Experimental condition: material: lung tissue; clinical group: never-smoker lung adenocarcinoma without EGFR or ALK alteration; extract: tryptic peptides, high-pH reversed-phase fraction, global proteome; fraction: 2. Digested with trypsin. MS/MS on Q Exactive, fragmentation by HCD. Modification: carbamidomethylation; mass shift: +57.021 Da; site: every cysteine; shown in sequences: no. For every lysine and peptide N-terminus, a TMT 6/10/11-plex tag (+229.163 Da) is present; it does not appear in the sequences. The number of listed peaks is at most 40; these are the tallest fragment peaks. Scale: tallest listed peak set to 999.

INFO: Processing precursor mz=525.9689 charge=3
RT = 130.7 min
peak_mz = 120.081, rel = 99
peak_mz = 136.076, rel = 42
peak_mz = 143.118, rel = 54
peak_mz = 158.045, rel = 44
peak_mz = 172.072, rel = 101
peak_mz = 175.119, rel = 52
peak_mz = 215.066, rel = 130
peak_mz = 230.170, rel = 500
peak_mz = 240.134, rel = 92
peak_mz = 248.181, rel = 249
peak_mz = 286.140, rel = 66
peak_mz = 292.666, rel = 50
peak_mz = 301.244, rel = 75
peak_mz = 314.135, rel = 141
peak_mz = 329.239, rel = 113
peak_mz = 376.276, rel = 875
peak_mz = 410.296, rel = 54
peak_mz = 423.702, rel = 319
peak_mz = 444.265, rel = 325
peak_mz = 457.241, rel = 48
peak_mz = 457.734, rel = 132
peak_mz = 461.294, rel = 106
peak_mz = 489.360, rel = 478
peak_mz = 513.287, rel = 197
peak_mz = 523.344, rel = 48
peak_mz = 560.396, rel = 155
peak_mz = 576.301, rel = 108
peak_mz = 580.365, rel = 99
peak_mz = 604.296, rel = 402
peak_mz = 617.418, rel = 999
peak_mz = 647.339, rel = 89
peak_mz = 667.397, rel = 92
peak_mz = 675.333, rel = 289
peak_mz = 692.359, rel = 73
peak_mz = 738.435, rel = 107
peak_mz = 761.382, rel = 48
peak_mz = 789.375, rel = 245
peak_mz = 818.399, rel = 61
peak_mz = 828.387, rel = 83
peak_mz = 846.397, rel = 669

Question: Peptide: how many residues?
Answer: The peptide is 11 residues long.

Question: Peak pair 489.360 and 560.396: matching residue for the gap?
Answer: Delta = 71.036; match: alanine (A) (residue mass 71.037).

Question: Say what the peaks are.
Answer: 172.072 (internal-NG), 230.170 (tag ion), 301.244 (a1), 329.239 (b1), 376.276 (y1), 444.265 (b2), 489.360 (y2), 560.396 (y3), 576.301 (a3), 604.296 (b3), 617.418 (y4), 647.339 (a4), 675.333 (b4), 761.382 (a5), 789.375 (b5), 818.399 (a6), 828.387 (b6-H2O), 846.397 (b6)

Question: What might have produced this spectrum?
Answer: VDCANGIGALK
ID confidence: 0.99
Lower-ranked matches: none in contention

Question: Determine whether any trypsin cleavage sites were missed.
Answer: No missed sites.

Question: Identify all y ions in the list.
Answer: y1, y2, y3 and y4.

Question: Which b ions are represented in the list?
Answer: b1, b2, b3, b4, b5 and b6.